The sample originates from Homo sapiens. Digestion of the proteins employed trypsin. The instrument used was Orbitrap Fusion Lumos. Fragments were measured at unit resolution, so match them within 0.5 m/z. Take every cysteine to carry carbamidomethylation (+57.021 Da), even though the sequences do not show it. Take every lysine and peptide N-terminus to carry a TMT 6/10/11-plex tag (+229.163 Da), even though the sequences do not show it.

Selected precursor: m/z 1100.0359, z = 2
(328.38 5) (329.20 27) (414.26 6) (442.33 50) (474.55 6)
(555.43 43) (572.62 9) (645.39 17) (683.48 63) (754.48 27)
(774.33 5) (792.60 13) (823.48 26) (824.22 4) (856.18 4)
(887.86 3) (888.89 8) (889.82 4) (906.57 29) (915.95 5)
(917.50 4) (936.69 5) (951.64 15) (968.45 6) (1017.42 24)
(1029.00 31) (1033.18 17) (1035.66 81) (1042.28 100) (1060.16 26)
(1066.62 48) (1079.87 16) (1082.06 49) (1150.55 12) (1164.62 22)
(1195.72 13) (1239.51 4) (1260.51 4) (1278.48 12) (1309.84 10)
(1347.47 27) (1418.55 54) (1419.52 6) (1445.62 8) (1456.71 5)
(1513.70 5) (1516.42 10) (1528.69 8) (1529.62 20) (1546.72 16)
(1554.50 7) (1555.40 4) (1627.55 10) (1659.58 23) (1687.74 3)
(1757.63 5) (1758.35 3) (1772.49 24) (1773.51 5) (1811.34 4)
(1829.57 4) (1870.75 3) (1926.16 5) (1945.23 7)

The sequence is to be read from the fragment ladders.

The precursor at m/z 1100.0359 with charge 2+ has a neutral mass of 2198.057 Da.

y ladder as read from the C-terminus, with water plus a proton (19.018) as the base:
y ion 645.39: +626.37 = a gap, not read here
y ion 792.60: +147.21 = F
y ion 906.57: +113.97 = N
y ion 1035.66: +129.09 = E
y ion 1150.55: +114.89 = D
y ion 1278.48: +127.93 = Q
y ion 1445.62: +167.14 = a gap, not read here
y ion 1757.63: +312.01 = tentatively R + R
y ion 1870.75: +113.12 = L/I
Last y ion to MH+: 328.31 = V with the terminal +229.16

Take a proton (1.007) as the start and read the b series from the N-terminus:
b1 329.20: +328.19 = V with the terminal +229.16
b2 442.33: +113.13 = L/I
b3 555.43: +113.10 = L/I
b4 683.48: +128.05 = Q
b5 754.48: +71.00 = A
b ion 1164.62: +410.14 = a gap, not read here

Result: VLLQA<gap 167.14>QDENF<gap 626.37>, incomplete where a mass is shown. L is written for L/I.

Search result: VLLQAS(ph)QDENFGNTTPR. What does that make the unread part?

Gap 167.14 -> S(ph) (166.998)
Gap 626.37 -> GNTTPR (626.314)
Its calculated mass is 2198.057 Da, and the precursor gives 2198.057.

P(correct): 0.99
Matched peaks:
1035.66,y9
683.48,b4
1418.55,y13-98
442.33,b2
1066.62,b8-98
555.43,b3
906.57,y8
1347.47,y12-98
329.20,b1
754.48,b5
823.48,b6-98
1017.42,y9-18
1164.62,b8
645.39,y6
1546.72,y14-98
951.64,b7-98
792.60,y7
1195.72,b9-98
1150.55,y10
1278.48,y11
1309.84,b10-98
1445.62,y12
414.26,a2
1419.52,y13-98 isotope
1513.70,b12-98
1757.63,y15
1456.71,b11-98
1260.51,y11-18
1870.75,y16